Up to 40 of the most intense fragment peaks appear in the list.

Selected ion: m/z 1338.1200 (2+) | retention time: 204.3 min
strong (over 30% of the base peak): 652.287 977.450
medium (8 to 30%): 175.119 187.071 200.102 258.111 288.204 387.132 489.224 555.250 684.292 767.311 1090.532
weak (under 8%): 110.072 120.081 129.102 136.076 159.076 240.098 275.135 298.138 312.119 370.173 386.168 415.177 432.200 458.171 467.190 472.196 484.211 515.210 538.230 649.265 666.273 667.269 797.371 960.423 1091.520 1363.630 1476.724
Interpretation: DAAQEPTGNNAEIC(cam)LLPLDYGPC(cam)R via the M+1 peak
Match confidence: high, 90%
Chemical formula: C112H176N32O40S2
Calculated mass: 2673.2163 Da
Backbone bonds with an ion: 12 of 23
Taxon: Homo sapiens
Measured neutral mass: 2674.225 Da (M+1 peak)
Residues the ladder does not order: D1-A2, P6-E12, I13-L15, P17-L18, P22-C23
Fragment annotation:
- y8, 977.450
- y5, 652.287
- y4, 489.224
- b2, 187.071
- y9, 1090.532
- b3, 258.111
- int. AQ, 200.102
- y1, 175.119
- y6, 767.311
- int. PTGNNA, 555.250
- int. PTGN, 370.173
- b5, 515.210
- y3, 432.200
- a2, 159.076
- y12, 1476.724
- y4-NH3, 472.196
- y3-NH3, 415.177
- b3-H2O, 240.098
- y8-NH3, 960.423
- b4, 386.168
- Y immonium, 136.076

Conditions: Sample: Homo sapiens. Conditions of this sample: material: fibroblast cells; treatment: interleukin 1-beta; extract: nuclear protein fraction; method: data-dependent LC-MS/MS, Q Exactive, label-free. Method used for fragmentation: HCD.